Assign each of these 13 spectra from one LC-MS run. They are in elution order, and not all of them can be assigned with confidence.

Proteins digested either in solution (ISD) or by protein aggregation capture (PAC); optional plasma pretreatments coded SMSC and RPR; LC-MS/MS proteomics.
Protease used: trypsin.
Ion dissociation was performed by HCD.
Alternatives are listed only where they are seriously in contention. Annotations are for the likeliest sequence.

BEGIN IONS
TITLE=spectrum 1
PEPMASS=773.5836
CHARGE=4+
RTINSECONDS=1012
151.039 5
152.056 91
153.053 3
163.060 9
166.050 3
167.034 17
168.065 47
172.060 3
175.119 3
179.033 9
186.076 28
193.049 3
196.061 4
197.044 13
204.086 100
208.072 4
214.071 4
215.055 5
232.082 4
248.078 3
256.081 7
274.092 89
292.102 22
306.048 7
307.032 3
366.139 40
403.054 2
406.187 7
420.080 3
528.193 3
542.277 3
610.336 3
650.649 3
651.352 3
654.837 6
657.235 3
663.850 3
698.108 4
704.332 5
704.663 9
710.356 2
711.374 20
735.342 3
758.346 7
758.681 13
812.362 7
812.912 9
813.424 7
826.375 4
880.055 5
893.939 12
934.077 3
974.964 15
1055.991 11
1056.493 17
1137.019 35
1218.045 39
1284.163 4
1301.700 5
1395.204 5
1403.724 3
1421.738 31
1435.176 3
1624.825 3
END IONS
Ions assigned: [(204.086, "HexNAc oxonium"), (274.092, "NeuAc-H2O oxonium"), (168.065, "HexNAc-2H2O oxonium"), (366.139, "HexHexNAc oxonium"), (1421.738, "Y1"), (186.076, "HexNAc-H2O oxonium"), (292.102, "NeuAc oxonium"), (711.374, "Y1^2"), (1056.493, "Y5^2 iso1"), (974.964, "Y4^2"), (893.939, "Y3^2"), (1055.991, "Y5^2"), (812.912, "Y2^2"), (704.663, "Y5^3 iso1"), (406.187, "y3"), (704.332, "Y5^3"), (528.193, "Hex2HexNAc oxonium"), (175.119, "y1"), (735.342, "y6"), (657.235, "HexHexNAcNeuAc oxonium"), (1624.825, "Y2"), (542.277, "Y2^3")]
Possible identities:
1) KKN(+1872.65)ITLDC(+57.02)AR: probable
Modifications: an N-glycan of composition HexNAc3Hex6NeuAc1 on N3 and carbamidomethylation on C8; Formula: C121H207N21O69S; Theoretical neutral mass: 3090.3055 Da; Matched intensity: 57%; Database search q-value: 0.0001; Observed mass: 3090.305 Da; Order not fixed by the main ion series: K1-I4, T5-D7, C8-A9

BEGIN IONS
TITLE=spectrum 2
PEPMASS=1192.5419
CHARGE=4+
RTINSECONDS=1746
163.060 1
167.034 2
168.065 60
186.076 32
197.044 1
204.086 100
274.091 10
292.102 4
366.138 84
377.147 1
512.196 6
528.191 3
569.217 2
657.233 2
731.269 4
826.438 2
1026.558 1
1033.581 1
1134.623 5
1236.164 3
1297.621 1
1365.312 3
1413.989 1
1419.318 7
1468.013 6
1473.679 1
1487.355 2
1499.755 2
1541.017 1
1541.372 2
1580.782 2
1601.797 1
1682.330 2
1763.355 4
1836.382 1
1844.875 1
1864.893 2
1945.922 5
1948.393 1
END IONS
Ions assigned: none made
Possible identities: no reliable match
Observed mass: 4766.138 Da

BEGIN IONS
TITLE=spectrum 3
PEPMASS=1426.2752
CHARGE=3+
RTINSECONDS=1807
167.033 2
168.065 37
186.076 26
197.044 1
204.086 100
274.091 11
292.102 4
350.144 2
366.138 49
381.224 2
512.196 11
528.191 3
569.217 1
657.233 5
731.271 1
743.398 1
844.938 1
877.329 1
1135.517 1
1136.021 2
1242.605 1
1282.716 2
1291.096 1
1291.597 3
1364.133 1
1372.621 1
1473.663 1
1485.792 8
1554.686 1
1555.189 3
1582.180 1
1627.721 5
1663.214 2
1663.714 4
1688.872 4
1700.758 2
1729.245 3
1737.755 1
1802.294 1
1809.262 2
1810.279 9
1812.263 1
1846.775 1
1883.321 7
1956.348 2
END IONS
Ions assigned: none made
Possible identities: unassigned
Observed mass: 4275.804 Da

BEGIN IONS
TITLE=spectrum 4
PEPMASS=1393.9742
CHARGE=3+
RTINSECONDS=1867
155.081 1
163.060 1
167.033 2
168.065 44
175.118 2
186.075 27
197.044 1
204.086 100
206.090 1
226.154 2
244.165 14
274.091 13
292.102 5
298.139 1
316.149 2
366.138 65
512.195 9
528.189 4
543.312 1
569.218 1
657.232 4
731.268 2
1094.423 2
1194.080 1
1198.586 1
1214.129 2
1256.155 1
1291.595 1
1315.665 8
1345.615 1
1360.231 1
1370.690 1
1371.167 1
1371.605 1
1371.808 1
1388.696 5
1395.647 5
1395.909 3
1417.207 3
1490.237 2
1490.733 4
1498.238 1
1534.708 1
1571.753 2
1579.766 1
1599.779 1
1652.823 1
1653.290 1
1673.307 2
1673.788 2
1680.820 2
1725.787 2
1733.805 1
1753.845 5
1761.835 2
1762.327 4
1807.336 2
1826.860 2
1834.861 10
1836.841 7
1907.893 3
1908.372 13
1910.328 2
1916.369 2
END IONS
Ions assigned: none made
Possible identities: unknown
Observed mass: 4178.901 Da

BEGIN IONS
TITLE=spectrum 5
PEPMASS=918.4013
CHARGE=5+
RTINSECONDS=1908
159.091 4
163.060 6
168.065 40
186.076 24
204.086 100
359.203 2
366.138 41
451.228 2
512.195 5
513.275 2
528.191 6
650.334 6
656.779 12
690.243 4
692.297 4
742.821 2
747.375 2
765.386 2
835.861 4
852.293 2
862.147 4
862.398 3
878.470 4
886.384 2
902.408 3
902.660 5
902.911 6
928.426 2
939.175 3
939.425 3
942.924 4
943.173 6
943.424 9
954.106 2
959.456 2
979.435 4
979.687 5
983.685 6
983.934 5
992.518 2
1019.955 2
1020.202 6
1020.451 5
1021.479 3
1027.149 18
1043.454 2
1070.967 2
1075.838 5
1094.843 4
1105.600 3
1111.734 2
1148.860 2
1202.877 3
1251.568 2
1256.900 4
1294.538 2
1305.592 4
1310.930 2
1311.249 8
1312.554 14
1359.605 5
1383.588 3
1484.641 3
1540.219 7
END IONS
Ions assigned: [(204.086, "HexNAc oxonium"), (366.138, "HexHexNAc oxonium"), (168.065, "HexNAc-2H2O oxonium"), (186.076, "HexNAc-H2O oxonium"), (1027.149, "Y1^3"), (1312.554, "y12"), (656.779, "y12^2"), (943.424, "y17^2 iso1"), (1540.219, "Y1^2"), (650.334, "y6"), (902.911, "Y4^4 iso2"), (528.191, "Hex2HexNAc oxonium"), (1075.838, "Y1+Fuc^3"), (902.660, "Y4^4 iso1"), (512.195, "HexHexNAcFuc oxonium"), (835.861, "y15^2"), (159.091, "imm. W"), (942.924, "y17^2"), (878.470, "b9"), (692.297, "y13^2"), (1094.843, "Y2^3"), (1256.900, "Y5^3"), (1484.641, "y14"), (1202.877, "Y4^3"), (902.408, "Y4^4"), (1383.588, "y13"), (1105.600, "b11"), (742.821, "y14^2"), (959.456, "Y0^3"), (765.386, "b8"), (451.228, "b4"), (747.375, "b8-H2O"), (513.275, "y5"), (886.384, "y16^2"), (992.518, "b10"), (1148.860, "Y3^3"), (928.426, "y8"), (1294.538, "y12-H2O"), (1043.454, "y9")]
Possible identities:
1) AEIHGGSLINLTWTAPGDDYDHGTAHK carrying about 1712 Da of N-glycan of unsettled composition: probable
Observed mass: 4586.970 Da

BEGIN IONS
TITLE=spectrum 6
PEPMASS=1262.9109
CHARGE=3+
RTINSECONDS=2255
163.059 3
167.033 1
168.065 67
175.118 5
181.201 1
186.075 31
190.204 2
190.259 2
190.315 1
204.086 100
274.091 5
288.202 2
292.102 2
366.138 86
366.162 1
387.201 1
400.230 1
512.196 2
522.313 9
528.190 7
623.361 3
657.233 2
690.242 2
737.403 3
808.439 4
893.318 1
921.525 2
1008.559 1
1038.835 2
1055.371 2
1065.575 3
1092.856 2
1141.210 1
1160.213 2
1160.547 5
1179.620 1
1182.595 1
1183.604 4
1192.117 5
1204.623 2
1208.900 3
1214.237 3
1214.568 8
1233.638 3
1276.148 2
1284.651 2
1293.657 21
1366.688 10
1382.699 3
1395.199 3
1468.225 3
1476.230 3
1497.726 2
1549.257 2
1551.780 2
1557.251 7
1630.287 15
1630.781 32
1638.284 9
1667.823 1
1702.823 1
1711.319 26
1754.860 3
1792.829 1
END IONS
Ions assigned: [(204.086, "HexNAc oxonium"), (366.138, "HexHexNAc oxonium"), (168.065, "HexNAc-2H2O oxonium"), (186.075, "HexNAc-H2O oxonium"), (1293.657, "Y1^2"), (1366.688, "Y1+Fuc^2"), (522.313, "y4"), (1638.284, "Y5^2"), (1557.251, "Y4^2"), (528.190, "Hex2HexNAc oxonium"), (1192.117, "Y0^2"), (175.118, "y1"), (808.439, "y7"), (1395.199, "Y2^2"), (1065.575, "y10"), (1476.230, "Y3^2"), (623.361, "y5"), (1468.225, "Y2+Fuc^2"), (737.403, "y6"), (1551.780, "y15"), (288.202, "y2"), (512.196, "HexHexNAcFuc oxonium"), (1204.623, "b12"), (921.525, "y8"), (1179.620, "y11"), (1008.559, "y9")]
Possible identities:
1) LGLSFNSISAVDNGSLANTPHLR carrying about 1403 Da of N-glycan of unsettled composition: probable
Observed mass: 3785.711 Da

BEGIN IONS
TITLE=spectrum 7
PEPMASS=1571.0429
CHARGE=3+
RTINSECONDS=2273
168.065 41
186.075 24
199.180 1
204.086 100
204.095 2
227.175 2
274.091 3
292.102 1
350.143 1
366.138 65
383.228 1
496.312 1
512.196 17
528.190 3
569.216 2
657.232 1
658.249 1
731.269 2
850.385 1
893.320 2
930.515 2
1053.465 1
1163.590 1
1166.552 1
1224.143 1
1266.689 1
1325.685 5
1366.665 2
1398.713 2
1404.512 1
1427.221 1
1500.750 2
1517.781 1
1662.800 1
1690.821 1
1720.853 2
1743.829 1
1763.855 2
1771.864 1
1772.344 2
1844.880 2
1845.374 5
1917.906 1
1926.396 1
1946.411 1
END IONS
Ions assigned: none made
Possible identities: no reliable match
Observed mass: 4710.107 Da

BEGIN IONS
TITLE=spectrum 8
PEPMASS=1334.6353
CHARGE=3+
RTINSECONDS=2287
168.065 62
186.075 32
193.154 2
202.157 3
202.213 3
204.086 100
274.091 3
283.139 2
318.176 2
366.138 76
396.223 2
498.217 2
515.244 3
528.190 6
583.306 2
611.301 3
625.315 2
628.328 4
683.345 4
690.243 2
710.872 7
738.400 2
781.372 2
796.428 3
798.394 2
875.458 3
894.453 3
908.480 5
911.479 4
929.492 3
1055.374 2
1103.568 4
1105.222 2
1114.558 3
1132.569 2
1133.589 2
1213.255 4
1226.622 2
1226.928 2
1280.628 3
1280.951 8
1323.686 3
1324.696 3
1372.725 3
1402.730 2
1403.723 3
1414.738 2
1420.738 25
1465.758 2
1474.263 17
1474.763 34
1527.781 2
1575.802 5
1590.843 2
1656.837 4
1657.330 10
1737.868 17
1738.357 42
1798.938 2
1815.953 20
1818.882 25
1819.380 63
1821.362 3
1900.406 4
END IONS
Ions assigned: [(204.086, "HexNAc oxonium"), (366.138, "HexHexNAc oxonium"), (1819.380, "Y5^2 iso1"), (168.065, "HexNAc-2H2O oxonium"), (1474.763, "Y1^2 iso1"), (186.075, "HexNAc-H2O oxonium"), (1420.738, "y13"), (1818.882, "Y5^2"), (1815.953, "y17"), (1474.263, "Y1^2"), (1657.330, "Y3^2 iso1"), (710.872, "y13^2"), (528.190, "Hex2HexNAc oxonium"), (1575.802, "Y2^2"), (908.480, "y17^2"), (1656.837, "Y3^2"), (628.328, "b6"), (911.479, "b9-H2O"), (683.345, "y6"), (1324.696, "b13"), (515.244, "b5"), (796.428, "y7"), (1403.723, "y13-NH3"), (1323.686, "y12"), (929.492, "b9"), (1372.725, "Y0^2"), (611.301, "b6-NH3"), (283.139, "int. PQG"), (396.223, "int. IPQG"), (1402.730, "y13-H2O"), (1798.938, "y17-NH3"), (498.217, "b5-NH3"), (625.315, "int. PPSLTE"), (1590.843, "y15"), (318.176, "y3"), (798.394, "b8-H2O"), (1226.622, "y11")]
Possible identities:
1) IADTNITSIPQGLPPSLTELHLDGNK plus an N-glycan near 1257 Da; its composition is open: probable
Observed mass: 4000.884 Da

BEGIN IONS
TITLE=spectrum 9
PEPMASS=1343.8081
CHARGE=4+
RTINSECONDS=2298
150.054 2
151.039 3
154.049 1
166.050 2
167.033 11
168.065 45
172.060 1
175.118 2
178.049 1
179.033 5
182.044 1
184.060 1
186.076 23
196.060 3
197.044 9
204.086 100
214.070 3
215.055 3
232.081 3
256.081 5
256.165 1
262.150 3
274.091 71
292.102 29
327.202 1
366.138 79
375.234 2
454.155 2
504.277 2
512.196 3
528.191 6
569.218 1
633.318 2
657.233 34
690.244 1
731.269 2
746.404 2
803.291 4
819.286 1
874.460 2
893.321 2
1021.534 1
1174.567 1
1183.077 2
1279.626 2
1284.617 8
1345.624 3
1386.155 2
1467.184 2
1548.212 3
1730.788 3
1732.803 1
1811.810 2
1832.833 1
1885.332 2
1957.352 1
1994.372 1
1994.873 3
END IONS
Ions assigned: [(204.086, "HexNAc oxonium"), (366.138, "HexHexNAc oxonium"), (274.091, "NeuAc-H2O oxonium"), (168.065, "HexNAc-2H2O oxonium"), (657.233, "HexHexNAcNeuAc oxonium"), (292.102, "NeuAc oxonium"), (186.076, "HexNAc-H2O oxonium"), (1284.617, "Y1^2"), (528.191, "Hex2HexNAc oxonium"), (262.150, "y2"), (512.196, "HexHexNAcFuc oxonium"), (1548.212, "Y4^2"), (1183.077, "Y0^2"), (504.277, "y4"), (633.318, "y5"), (175.118, "y1"), (746.404, "y6"), (1279.626, "y11"), (874.460, "y7"), (375.234, "y3"), (1386.155, "Y2^2"), (1467.184, "Y3^2"), (1021.534, "y8"), (256.165, "b3"), (327.202, "b4")]
Possible identities:
1) AALAAFNAQNN(+3007.06)GSNFQLEEISR: probable
Modifications: an N-glycan of composition HexNAc5Hex6Fuc1NeuAc3 on N11; Formula: C216H343N39O118; Theoretical neutral mass: 5371.2038 Da; Matched intensity: 84%; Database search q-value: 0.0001; Observed mass: 5371.203 Da; Order not fixed by the main ion series: A1-L3, A5-N11, G12-N14

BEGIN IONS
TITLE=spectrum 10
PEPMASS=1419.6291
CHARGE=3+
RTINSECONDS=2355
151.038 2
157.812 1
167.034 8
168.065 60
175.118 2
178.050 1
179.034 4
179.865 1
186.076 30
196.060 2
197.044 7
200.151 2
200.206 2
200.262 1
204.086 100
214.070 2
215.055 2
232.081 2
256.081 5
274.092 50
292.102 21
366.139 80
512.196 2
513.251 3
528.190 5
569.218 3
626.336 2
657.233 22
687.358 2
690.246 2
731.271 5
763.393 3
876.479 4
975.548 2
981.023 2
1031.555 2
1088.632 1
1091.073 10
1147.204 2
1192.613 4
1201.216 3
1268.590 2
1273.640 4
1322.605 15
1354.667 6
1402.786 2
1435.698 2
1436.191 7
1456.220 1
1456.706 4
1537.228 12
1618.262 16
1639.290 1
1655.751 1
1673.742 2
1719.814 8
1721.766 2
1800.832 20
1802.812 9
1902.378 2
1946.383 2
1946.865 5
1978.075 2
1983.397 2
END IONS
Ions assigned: [(204.086, "HexNAc oxonium"), (366.139, "HexHexNAc oxonium"), (168.065, "HexNAc-2H2O oxonium"), (274.092, "NeuAc-H2O oxonium"), (186.076, "HexNAc-H2O oxonium"), (657.233, "HexHexNAcNeuAc oxonium"), (292.102, "NeuAc oxonium"), (1091.073, "Y1^2"), (1436.191, "Y5^2 iso1"), (1354.667, "Y4^2"), (528.190, "Hex2HexNAc oxonium"), (1273.640, "Y3^2"), (1192.613, "Y2^2"), (876.479, "y7"), (763.393, "y6"), (513.251, "y4"), (1435.698, "Y5^2"), (1402.786, "y12"), (975.548, "y8"), (626.336, "y5"), (175.118, "y1"), (1978.075, "Y0"), (1088.632, "y9")]
Possible identities:
1) NSFNISNLLVLHLSHNR plus an N-glycan near 2279 Da; its composition is open: probable
Observed mass: 4255.865 Da

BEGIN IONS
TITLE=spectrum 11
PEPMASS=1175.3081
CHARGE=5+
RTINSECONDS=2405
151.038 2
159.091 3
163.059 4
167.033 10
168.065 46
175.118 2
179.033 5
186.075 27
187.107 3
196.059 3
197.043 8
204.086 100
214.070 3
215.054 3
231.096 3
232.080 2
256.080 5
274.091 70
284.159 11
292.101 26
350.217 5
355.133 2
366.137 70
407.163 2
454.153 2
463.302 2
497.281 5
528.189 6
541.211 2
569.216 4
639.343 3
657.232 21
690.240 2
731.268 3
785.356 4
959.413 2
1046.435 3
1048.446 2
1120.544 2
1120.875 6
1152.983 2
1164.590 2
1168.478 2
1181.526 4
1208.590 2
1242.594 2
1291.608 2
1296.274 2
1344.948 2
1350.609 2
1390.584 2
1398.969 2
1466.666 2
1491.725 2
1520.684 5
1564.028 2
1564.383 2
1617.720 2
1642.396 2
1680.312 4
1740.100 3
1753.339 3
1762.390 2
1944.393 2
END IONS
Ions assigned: none made
Possible identities: no reliable match
Observed mass: 5871.504 Da

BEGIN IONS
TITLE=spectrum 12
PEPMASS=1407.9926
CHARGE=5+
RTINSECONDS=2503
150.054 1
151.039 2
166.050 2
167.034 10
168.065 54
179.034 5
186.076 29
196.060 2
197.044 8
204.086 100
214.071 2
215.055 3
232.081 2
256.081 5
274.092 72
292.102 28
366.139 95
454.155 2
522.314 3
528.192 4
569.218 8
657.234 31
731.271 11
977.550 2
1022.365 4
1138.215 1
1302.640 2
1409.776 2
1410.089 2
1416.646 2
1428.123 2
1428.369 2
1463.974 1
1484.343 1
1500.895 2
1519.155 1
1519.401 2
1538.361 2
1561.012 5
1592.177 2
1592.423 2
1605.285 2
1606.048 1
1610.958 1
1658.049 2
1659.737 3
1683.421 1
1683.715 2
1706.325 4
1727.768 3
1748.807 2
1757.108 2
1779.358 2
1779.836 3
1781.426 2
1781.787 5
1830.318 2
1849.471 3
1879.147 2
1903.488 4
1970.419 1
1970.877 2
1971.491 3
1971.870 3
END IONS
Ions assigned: none made
Possible identities: unknown
Observed mass: 7034.927 Da

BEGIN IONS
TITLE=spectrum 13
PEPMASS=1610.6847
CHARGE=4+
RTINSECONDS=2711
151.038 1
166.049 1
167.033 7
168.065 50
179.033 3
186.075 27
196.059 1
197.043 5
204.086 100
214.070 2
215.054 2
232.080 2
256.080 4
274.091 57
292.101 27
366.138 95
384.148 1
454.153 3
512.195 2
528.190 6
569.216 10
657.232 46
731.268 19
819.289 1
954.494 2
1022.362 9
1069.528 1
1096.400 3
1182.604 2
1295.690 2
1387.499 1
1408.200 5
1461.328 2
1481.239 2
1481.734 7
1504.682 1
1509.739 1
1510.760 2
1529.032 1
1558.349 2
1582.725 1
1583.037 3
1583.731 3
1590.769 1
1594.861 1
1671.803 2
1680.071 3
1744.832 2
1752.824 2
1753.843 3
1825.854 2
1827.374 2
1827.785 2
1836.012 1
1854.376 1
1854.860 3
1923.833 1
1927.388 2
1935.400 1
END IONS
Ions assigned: [(204.086, "HexNAc oxonium"), (366.138, "HexHexNAc oxonium"), (274.091, "NeuAc-H2O oxonium"), (168.065, "HexNAc-2H2O oxonium"), (657.232, "HexHexNAcNeuAc oxonium"), (186.075, "HexNAc-H2O oxonium"), (292.101, "NeuAc oxonium"), (1481.734, "Y1+Fuc^2 iso1"), (528.190, "Hex2HexNAc oxonium"), (1408.200, "Y1^2"), (1671.803, "Y4^2"), (1481.239, "Y1+Fuc^2"), (1295.690, "y11"), (954.494, "y8"), (1182.604, "y10"), (512.195, "HexHexNAcFuc oxonium"), (1752.824, "Y5^2"), (1069.528, "y9"), (1590.769, "Y3^2"), (1594.861, "y13"), (1836.012, "y15"), (1509.739, "Y2^2")]
Possible identities:
1) AFEN(+3825.34)VTDLQWLILDHNLLENSK isolated at M+2: probable
Modifications: an N-glycan of composition HexNAc6Hex8Fuc1NeuAc4 on N4; Formula: C264H418N40O143; Theoretical neutral mass: 6436.6666 Da; Matched intensity: 79%; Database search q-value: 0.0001; Observed mass: 6438.710 Da (M+2 peak); Order not fixed by the main ion series: A1-D7, L8-Q9, W10-L11, H15-K22